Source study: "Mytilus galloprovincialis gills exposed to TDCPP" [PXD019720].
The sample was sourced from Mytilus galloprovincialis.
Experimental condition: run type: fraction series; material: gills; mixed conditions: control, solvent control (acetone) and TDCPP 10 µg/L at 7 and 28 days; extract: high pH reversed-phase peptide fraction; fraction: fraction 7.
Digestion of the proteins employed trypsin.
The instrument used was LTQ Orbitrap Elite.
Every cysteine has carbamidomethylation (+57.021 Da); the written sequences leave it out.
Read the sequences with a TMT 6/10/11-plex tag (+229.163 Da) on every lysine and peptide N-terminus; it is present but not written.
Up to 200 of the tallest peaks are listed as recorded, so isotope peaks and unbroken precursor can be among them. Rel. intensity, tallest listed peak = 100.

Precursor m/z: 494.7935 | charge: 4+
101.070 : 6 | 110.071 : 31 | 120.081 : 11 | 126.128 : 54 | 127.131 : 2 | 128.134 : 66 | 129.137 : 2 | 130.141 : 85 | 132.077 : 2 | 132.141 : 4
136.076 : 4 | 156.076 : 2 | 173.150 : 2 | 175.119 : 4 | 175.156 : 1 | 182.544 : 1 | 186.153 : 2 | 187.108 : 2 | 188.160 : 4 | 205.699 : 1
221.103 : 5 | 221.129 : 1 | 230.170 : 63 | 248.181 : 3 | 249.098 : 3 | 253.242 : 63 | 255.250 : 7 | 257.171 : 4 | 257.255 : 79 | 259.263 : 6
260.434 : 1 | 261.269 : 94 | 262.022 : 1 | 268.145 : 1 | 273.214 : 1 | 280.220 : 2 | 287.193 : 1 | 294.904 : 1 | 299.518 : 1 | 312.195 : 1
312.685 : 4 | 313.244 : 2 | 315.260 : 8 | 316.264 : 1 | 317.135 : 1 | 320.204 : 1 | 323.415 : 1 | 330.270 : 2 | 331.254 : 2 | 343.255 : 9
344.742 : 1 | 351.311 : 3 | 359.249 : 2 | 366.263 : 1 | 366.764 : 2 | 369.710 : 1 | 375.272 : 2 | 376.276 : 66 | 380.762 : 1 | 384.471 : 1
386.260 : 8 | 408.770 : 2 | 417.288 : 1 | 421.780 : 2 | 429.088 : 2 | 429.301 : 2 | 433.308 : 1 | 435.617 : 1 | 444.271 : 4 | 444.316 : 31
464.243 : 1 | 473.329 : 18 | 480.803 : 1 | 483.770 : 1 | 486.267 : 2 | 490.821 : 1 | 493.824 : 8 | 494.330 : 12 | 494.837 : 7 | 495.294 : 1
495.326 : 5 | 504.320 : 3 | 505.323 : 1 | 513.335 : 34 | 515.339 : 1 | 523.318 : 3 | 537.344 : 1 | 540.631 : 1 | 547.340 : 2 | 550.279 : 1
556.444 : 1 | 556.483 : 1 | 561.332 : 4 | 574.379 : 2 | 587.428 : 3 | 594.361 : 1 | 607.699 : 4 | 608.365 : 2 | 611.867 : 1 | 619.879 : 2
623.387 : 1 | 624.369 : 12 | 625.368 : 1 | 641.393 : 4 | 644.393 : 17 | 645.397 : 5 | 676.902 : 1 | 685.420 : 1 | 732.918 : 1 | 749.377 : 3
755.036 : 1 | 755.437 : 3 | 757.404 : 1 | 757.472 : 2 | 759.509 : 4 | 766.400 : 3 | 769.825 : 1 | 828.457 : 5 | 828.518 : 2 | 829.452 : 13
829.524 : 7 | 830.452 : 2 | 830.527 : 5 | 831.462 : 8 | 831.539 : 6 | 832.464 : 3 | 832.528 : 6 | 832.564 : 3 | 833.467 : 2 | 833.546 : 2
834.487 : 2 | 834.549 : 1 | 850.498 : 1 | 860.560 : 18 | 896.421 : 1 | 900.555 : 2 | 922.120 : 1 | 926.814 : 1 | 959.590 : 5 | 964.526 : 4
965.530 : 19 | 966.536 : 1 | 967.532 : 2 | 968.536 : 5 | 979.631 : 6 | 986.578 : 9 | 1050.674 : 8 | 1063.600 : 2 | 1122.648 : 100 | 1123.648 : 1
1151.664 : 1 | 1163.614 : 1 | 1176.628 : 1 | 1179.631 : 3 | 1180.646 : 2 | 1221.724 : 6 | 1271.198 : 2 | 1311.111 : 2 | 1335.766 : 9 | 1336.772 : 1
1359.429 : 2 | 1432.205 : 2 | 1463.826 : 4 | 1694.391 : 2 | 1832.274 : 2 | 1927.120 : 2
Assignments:
mz,ion
376.28,y1 +K
513.34,y2 +H
257.17,y2^2
641.39,y3 +Q
755.44,y4 +N
587.43,b1 +K
344.74,b2^2 +T
759.51,b3 +A
860.56,b4 +T
504.32,b5^2 +F
1122.65,b6 +D
1221.72,b7 +V
1335.77,b8 +N
1463.83,b9 +Q
359.25,y1-17
495.33,y2-18
623.39,y3-18
624.37,y3-17
312.69,y3-17^2
369.71,y4-17^2
421.78,b4-18^2
832.56,a4
101.07,immonium Q
110.07,immonium H
120.08,immonium F
230.17,cleaved tag
126.13,tag reporter
127.13,tag reporter
128.13,tag reporter
129.14,tag reporter
130.14,tag reporter
625.37,y3-17 isotope
1123.65,b6 isotope
1336.77,b8 isotope
Candidate sequences:
* KTATFDVNQHK (prob. 99%)
Mods: only the fixed ones | Elemental formula: C80[13C]12H149N20[15N]3O24 | Calculated mass: 1975.1459 Da | Precursor mass error: -0.5 ppm | Share of listed intensity explained: 48% | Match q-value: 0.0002 | Protein: Dynein heavy chain, axonemal (MGAL_10B018576, A0A8B6FGA8) | Protein's organism: Mytilus galloprovincialis | Measured neutral mass: 1975.145 Da | Order not fixed by the main ion series: none